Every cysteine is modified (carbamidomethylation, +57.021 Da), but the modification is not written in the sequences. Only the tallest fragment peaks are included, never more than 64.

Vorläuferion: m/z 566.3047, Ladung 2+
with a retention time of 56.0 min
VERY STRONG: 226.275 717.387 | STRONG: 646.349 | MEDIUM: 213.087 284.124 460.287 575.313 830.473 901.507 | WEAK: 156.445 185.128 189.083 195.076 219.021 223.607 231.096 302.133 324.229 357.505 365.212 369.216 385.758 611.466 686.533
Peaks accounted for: 185.128 internal AL, 213.087 b2-18, 231.096 b2, 284.124 b3-18, 302.133 b3, 460.287 y4, 575.313 y5, 646.349 y6, 717.387 y7, 830.473 y8, 901.507 y9
Putative peptide: ETALAADALTR
Probability: 0.99
Lower-ranked matches: n/a
Formula: C47H82N14O18
Theoretical neutral mass: 1130.5932 Da
Precursor error: +1.5 ppm
Backbone bonds with an ion: 6 of 10
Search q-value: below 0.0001
Species: Chlamydomonas reinhardtii
Observed mass: 1130.595 Da
Order not fixed by the main ion series: E1-T2, A8-R11

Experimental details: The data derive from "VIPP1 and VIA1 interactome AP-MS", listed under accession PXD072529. The study's record names Synechocystis sp. PCC 6803 and Chlamydomonas reinhardtii. Conditions of this sample: extract: co-immunoprecipitation eluate, in-gel trypsin digest. The digesting enzyme was trypsin. Frag. method: HCD.